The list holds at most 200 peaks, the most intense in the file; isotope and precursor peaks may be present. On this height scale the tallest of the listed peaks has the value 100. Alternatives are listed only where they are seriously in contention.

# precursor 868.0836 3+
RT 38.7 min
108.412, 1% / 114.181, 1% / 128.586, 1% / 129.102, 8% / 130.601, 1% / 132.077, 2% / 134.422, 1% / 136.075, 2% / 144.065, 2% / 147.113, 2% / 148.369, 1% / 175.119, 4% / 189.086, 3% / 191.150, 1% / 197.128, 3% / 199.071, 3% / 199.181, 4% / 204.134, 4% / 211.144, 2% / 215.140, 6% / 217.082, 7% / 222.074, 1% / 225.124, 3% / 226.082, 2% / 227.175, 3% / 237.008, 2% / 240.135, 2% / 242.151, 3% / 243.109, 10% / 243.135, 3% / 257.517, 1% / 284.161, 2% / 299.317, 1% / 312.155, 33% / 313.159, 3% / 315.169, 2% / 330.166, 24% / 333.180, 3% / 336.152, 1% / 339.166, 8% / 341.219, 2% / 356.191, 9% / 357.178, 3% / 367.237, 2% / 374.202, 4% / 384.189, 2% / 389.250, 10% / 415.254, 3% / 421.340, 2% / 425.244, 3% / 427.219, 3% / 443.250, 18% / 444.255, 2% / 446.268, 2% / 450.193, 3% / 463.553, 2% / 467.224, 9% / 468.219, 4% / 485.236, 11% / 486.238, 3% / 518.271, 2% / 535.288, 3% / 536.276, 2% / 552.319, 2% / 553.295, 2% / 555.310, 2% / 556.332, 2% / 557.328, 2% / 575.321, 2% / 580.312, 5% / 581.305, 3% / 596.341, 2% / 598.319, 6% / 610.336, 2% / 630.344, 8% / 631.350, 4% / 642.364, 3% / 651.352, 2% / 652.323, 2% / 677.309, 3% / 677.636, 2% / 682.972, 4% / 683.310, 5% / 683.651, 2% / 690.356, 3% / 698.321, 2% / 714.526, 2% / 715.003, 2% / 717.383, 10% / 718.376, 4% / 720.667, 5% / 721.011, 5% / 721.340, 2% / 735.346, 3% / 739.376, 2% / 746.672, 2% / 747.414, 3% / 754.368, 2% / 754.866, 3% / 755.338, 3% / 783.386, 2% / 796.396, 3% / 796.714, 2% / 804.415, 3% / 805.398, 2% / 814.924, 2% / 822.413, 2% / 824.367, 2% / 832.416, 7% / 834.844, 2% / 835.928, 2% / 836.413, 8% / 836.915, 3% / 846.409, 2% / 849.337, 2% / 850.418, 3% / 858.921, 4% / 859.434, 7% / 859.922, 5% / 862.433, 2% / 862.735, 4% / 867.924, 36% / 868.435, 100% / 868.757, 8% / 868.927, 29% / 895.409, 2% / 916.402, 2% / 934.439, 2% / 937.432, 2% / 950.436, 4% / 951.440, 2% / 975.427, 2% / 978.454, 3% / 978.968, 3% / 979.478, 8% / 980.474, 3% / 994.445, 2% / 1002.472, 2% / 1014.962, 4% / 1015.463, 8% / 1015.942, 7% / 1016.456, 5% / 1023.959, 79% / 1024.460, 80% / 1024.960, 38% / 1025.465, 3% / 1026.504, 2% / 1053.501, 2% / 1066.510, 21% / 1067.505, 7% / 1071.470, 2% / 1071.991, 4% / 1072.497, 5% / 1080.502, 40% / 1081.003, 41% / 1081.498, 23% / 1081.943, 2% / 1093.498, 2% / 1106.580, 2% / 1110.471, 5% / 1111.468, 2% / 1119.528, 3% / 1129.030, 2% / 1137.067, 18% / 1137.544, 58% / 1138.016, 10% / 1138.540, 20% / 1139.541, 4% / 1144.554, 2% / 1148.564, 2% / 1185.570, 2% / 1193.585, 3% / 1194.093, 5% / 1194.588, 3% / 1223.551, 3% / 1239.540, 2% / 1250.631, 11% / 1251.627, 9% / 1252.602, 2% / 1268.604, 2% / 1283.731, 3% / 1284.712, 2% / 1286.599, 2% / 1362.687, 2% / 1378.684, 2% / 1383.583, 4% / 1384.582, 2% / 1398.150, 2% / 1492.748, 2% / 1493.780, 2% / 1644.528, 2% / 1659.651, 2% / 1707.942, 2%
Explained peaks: 175.119 [y1 +R]; 389.250 [y3 +TL]; 575.321 [y5 +AD]; 735.346 [y6 +C(cam)]; 950.436 [y8 +NT]; 1110.471 [y9 +C(cam)]; 1223.551 [y10 +L]; 1383.583 [y11 +C(cam)]; 895.409 [y14^2+ +RHL]; 975.427 [y15^2+ +C(cam)]; 1023.959 [y16^2+ +P]; 1080.502 [y17^2+ +L]; 1193.585 [y19^2+ +LI]; 217.082 [b2 +DT]; 330.166 [b3 +L]; 443.250 [b4 +I]; 556.332 [b5 +L]; 1106.580 [b9]; 610.336 [b10^2+ +L]; 690.356 [b11^2+ +C(cam)]; 1014.962 [y16-18^2+]; 1071.991 [y17-17^2+]; 199.071 [b2-18]; 312.155 [b3-18]; 425.244 [b4-18]; 189.086 [a2]; 415.254 [a4]; 197.128 [int(TL-18)]; 199.181 [int(LI-28)]; 211.144 [int(LP)]; 215.140 [int(TL)]; 227.175 [int(LI)]; 824.367 [int(PC(cam)RHLC(cam))]; 313.159 [b3-18 M+1]; 444.255 [b4 M+1]; 951.440 [y8 M+1]; 1015.463 [y16-18^2+ M+1]; 1024.460 [y16^2+ M+1]; 1024.960 [y16^2+ M+2]; 1025.465 [y16^2+ M+3]; 1072.497 [y17-17^2+ M+1]; 1081.003 [y17^2+ M+1]; 1081.498 [y17^2+ M+2]; 1111.468 [y9 M+1]; 1194.093 [y19^2+ M+1]; 1194.588 [y19^2+ M+2]; 1384.582 [y11 M+1]
Suggested sequence: DTLILPC(cam)RHLC(cam)LC(cam)NTC(cam)ADTLR [secure]
Mods: carbamidomethylation on C7, carbamidomethylation on C11, carbamidomethylation on C13 and carbamidomethylation on C16 | Molecular formula: C106H180N34O34S4 | Theoretical neutral mass: 2601.2284 Da | Share of listed intensity explained: 41% | Cleavages seen: 15 of 20 | Neutral mass: 2601.229 Da | Order not fixed by the main ion series: D1-T2, R8-H9, N14-T15, A17-D18, T19-L20

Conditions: Sample conditions: run type: standard. Fragment ions were generated by HCD. These are synthetic peptides, not a digest.